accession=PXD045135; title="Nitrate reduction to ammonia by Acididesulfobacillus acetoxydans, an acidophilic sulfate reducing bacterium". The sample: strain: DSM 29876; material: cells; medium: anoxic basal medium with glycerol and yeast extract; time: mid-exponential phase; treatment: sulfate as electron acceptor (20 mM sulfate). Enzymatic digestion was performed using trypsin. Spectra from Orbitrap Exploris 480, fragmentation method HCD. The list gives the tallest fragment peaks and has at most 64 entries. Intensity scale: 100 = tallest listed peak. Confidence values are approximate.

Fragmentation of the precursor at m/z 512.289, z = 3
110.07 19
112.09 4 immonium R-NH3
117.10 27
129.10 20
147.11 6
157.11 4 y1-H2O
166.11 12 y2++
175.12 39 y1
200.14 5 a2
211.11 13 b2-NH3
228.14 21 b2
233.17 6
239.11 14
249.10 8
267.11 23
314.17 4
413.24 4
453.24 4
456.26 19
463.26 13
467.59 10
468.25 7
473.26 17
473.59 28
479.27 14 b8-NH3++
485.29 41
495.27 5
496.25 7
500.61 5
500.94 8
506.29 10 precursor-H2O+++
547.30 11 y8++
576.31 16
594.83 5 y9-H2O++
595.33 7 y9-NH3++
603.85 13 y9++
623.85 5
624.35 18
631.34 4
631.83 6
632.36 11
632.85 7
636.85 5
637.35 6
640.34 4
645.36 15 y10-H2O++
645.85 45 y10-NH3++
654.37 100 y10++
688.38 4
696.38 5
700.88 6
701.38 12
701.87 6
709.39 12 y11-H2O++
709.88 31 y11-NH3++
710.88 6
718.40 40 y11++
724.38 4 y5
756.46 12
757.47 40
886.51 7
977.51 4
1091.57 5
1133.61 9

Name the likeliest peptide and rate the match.
VQTLVNRYTERR
Estimated probability: 99%

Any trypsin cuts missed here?
2 missed, following R7 and R11.

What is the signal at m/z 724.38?
Peak at m/z 724.38, assigned y5: the last 5 residues (YTERR), charge 1+.

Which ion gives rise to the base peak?
The peak at m/z 654.37 is assigned to y10++, which represents the last 10 residues (TLVNRYTERR), charge 2+.